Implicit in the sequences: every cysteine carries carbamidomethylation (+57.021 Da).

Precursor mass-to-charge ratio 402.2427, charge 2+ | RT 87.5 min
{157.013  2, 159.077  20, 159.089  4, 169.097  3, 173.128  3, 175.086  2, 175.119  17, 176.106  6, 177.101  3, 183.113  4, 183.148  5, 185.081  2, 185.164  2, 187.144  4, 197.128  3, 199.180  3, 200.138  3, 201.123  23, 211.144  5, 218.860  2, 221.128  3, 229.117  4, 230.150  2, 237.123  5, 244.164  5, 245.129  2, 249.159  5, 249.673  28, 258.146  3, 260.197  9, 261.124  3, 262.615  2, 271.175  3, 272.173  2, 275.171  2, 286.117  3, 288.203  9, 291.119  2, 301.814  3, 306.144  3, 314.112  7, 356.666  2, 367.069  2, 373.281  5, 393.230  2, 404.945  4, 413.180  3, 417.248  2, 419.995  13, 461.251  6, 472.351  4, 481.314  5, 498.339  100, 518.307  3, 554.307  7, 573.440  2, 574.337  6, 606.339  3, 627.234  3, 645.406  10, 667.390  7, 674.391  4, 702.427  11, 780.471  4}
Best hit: TGFPILR, probable, 95%
Theoretical neutral mass: 802.4701 Da; Precursor error: +0.9 ppm; Share of listed intensity explained: 50%; Cleavages seen: 5 of 6; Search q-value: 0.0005; Species: Aquifex aeolicus; Measured neutral mass: 802.471 Da; Cleavage: one end was not made by the enzyme
Peak annotations: 159.077 [b2], 175.119 [y1], 183.148 [int(PI-CO)], 211.144 [int(PI)], 245.129 [int(FP)], 249.673 [y4++], 271.175 [y2-NH3], 288.203 [y2], 306.144 [b3], 481.314 [y4-NH3], 498.339 [y4], 645.406 [y5], 702.427 [y6]

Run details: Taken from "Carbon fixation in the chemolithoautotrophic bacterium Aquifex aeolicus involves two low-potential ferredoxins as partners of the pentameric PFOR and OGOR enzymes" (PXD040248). Source species: Aquifex aeolicus. Shotgun proteomic profiling of the chemolithoautotrophic hyperthermophile Aquifex aeolicus grown on hydrogen, thiosulfate and CO2, to check which carbon fixation enzymes (reverse TCA cycle, putative Wood-Ljungdahl-like pathway) are produced. These two runs are duplicate total-protein extracts prepared with the S-Trap method; there is no experimental contrast. Sample conditions: strain: VF5; material: cells; medium: SME mineral medium with thiosulfate under H2/CO2; time: late exponential phase; extract: total protein extract (5% SDS), S-Trap digestion. Digested with trypsin. Acquired on Q Exactive with HCD.